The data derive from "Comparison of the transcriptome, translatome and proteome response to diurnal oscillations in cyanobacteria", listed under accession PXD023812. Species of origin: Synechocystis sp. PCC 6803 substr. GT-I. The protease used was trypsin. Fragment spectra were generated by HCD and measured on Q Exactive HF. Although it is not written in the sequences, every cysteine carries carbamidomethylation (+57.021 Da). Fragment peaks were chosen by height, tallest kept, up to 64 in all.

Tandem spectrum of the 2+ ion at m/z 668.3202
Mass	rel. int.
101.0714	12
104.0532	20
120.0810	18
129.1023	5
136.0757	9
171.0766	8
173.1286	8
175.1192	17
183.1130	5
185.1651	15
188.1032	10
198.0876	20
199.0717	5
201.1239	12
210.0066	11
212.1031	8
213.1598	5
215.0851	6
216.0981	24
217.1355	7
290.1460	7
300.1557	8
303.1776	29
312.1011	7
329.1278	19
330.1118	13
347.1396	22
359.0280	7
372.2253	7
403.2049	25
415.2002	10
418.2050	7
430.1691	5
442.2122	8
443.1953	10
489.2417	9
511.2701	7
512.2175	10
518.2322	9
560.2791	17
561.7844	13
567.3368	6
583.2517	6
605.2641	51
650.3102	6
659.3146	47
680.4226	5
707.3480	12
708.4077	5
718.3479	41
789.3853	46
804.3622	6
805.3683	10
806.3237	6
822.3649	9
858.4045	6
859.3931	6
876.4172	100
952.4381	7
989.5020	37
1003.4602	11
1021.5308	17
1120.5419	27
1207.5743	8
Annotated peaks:
175.1192: y1 +R
403.2049: y3 +NN
518.2322: y4 +D
605.2641: y5 +S
718.3479: y6 +L
789.3853: y7 +A
876.4172: y8 +S
989.5020: y9 +L
1120.5419: y10 +M
1207.5743: y11 +S
216.0981: b2 +QS
347.1396: b3 +M
858.4045: y8-H2O
859.3931: y8-NH3
198.0876: b2-H2O
199.0717: b2-NH3
329.1278: b3-H2O
330.1118: b3-NH3
442.2122: b4-H2O
443.1953: b4-NH3
101.0714: a1
188.1032: a2
659.3146: p-H2O²⁺
173.1286: LS-CO internal
183.1130: LS-H2O internal
201.1239: LS internal
104.0532: imm. M
Shortlist:
1. QSMLSALSDNNR (confident)
Modified residues: none; Molecular formula: C52H90N18O21S; Error: +0.7 ppm; Share of listed intensity explained: 64%; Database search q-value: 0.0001; Source protein: Ribose-phosphate pyrophosphokinase (prs, Q55848); Location: 13-24; Taxon: Synechocystis sp.; Measured neutral mass: 1334.626 Da; Residues the ladder does not order: none